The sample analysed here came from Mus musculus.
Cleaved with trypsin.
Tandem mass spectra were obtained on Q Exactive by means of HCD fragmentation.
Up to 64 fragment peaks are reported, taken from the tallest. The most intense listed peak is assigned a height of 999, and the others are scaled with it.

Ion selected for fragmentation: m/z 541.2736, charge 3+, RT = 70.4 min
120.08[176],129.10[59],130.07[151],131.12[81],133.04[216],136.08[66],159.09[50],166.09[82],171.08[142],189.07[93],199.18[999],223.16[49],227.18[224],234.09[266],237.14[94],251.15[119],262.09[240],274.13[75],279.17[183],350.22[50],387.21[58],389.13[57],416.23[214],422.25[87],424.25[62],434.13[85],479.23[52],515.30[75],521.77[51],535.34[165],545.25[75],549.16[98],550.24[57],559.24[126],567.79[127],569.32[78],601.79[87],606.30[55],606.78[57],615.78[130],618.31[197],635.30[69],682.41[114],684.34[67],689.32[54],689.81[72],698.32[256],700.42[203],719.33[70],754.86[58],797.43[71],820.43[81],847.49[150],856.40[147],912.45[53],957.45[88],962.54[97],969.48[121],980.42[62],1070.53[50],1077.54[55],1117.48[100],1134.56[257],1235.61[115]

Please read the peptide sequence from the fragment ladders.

The neutral mass is 1620.799 Da for the 3+ precursor at m/z 541.2736.

Start at 19.018 (water plus a proton) and follow the y series from the C-terminus:
y1 166.09: +147.07 = F
y2 279.17: +113.08 = L/I
y3 416.23: +137.06 = H
y4 515.30: +99.07 = V
y6 700.42: +185.12 = perhaps G + K (order unknown)
y7 847.49: +147.07 = F
y9 1077.54: +230.05 = perhaps D + D
y10 1134.56: +57.02 = G
y11 1235.61: +101.05 = T
Whole peptide (MH+) minus the last y ion: 386.20 = an unresolved gap

Reading the b ions from the N-terminus, with a proton (1.007) as the start:
b2 227.18: +226.17 = perhaps L/I + L/I
b3 387.21: +160.03 = C(+57.02)

Reading, N- to C-terminus: <226.17>C(+57.02)TG<230.05>F<185.12>VHLF (unresolved stretches are given as masses). Any L could be I.

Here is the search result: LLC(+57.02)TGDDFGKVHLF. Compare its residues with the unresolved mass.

226.17: LL, 226.168 by calculation
230.05: DD, 230.054 by calculation
185.12: GK, 185.116 by calculation
Peptide mass: 1620.797 Da (calculated).

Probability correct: 0.99
Assigned peaks: Imm-F at 120.08, Imm-C(cam) at 133.04, y1 at 166.09, a2 at 199.18, internal HL-CO at 223.16, b2 at 227.18, internal C(+57.02)T-CO at 234.09, internal VH at 237.14, internal HL at 251.15, internal C(+57.02)T at 262.09, y2 at 279.17, internal VHL at 350.22, b3 at 387.21, internal TGDD at 389.13, y3 at 416.23, internal GKVH at 422.25, y7++ at 424.25, internal C(+57.02)TGD at 434.13, y4 at 515.30, y10++ at 567.79, y11++ at 618.31, y12-H2O++ at 689.32, y12-NH3++ at 689.81, y12++ at 698.32, y6 at 700.42, y13++ at 754.86, y7 at 847.49, y9 at 1077.54, y10 at 1134.56, y11 at 1235.61